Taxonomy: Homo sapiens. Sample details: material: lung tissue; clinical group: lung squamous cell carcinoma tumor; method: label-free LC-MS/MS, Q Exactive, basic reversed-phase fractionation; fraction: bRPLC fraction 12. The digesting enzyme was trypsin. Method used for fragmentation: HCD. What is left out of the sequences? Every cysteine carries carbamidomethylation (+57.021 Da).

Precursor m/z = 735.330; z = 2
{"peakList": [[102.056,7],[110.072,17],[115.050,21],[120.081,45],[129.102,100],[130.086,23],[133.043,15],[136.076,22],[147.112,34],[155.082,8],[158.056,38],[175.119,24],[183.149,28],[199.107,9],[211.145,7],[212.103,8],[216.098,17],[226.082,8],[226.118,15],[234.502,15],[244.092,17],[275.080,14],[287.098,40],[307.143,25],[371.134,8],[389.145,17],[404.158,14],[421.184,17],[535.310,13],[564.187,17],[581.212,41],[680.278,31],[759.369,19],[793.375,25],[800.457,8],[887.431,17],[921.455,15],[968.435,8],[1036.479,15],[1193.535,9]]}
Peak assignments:
102.06	imm E
120.08	imm F
129.10	y1-H2O
130.09	y1-NH3
133.04	imm C(cam)
147.11	y1
158.06	b1
275.08	int CN
287.10	b2
307.14	y2
404.16	y3-NH3
421.18	y3
564.19	y4-NH3
581.21	y4
680.28	y5
793.38	y6
921.46	y7
1036.48	y8
Candidates, best first:
* [Carbamyl]-NEFDKLVCNCK [99%]
Modifications: carbamylation on the N-terminus
Calculated mass: 1468.6439 Da
Bond coverage: 10 of 10
Source protein: Laminin subunit gamma-1 (LAMC1, P11047)
Organism: Homo sapiens
Neutral mass: 1468.645 Da